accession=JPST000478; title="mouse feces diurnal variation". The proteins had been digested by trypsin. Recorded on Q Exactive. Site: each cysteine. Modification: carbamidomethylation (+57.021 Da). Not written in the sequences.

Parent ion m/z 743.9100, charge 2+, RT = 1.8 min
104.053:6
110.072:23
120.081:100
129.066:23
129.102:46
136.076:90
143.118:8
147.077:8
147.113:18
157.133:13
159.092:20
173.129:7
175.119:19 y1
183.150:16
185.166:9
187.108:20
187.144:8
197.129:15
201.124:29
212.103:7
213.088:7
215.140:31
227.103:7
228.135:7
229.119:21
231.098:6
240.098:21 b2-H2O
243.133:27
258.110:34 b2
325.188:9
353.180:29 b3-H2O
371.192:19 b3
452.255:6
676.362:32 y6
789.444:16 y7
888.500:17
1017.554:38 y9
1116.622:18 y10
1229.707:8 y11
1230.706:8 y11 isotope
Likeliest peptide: EQLVEVLGTLTER
Match probability: 99%
Elemental formula: C64H111N17O23
Calculated mass: 1485.8039 Da
Precursor mass error: +1.1 ppm
Matched intensity: 29%
Backbone bonds with an ion: 6 of 12
Order not fixed by the main ion series: E1-Q2, E5-V6, G8-E12